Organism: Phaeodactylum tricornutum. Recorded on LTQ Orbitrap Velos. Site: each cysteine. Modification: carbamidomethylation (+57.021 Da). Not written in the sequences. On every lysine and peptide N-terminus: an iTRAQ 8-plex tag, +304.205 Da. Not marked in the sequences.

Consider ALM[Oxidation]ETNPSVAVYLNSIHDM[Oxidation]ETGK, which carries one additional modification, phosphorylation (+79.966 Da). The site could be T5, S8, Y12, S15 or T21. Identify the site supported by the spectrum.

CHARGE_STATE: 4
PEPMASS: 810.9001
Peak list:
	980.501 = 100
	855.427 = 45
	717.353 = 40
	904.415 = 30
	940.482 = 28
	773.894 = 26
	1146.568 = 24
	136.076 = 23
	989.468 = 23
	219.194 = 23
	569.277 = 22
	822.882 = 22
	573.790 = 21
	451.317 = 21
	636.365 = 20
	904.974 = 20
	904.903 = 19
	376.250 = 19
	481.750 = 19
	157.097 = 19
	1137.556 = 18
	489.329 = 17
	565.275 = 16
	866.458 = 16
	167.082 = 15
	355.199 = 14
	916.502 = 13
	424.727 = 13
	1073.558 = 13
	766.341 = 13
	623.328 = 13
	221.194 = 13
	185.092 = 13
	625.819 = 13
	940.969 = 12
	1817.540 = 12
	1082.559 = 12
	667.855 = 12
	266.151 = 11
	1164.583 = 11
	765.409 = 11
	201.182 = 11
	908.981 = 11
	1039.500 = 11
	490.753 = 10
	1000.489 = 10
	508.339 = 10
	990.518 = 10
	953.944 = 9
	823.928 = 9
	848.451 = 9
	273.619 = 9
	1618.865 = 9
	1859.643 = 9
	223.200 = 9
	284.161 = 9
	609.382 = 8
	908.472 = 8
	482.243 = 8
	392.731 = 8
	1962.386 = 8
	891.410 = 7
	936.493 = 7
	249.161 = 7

S15 fits y(10)++ at 766.341 and y(11)++ at 822.882; the alternative, Y12, fails to. The ion evidence from y(7)++ at 569.277, y(8)++ at 625.819 and y(7)+ at 1137.556 matches a modified S15 and not a modification on T21. S15 fits y(11)++ at 822.882, y(12)++ at 904.415 and y(14)++ at 989.468; the alternative, S8, fails to. site: S15 | peptide: ALM[Oxidation]ETNPSVAVYLNS[Phospho]IHDM[Oxidation]ETGK.

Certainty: 95%
Explained peaks: 136.076 immonium Y, 157.097 PS-CO internal, 167.082 PS-H2O internal, 185.092 PS internal, 266.151 PSV-H2O internal, 284.161 PSV internal, 355.199 PSVA internal, 376.250 b(1)+, 451.317 y(1)+, 489.329 b(2)+, 508.339 y(2)+, 569.277 y(7)++, 609.382 y(3)+, 625.819 y(8)++, 636.365 b(3)+, 717.353 y(10)-H3PO4++, 765.409 b(4)+, 766.341 y(10)++, 773.894 y(11)-H3PO4++, 822.882 y(11)++, 848.451 b(5)-H2O+, 855.427 y(12)-H3PO4++, 866.458 b(5)+, 904.415 y(12)++, 904.903 y(12)++ iso1, 916.502 b(6)-CH4SO+, 936.493 y(6)-CH4SO+, 940.482 y(14)-H3PO4++, 940.969 y(14)-H3PO4++ iso1, 953.944 y(13)++, 980.501 b(6)+, 989.468 y(14)++, 1000.489 y(6)+, 1073.558 y(7)-CH4SO+, 1137.556 y(7)+, 1146.568 b(8)-H2O+, 1164.583 b(8)+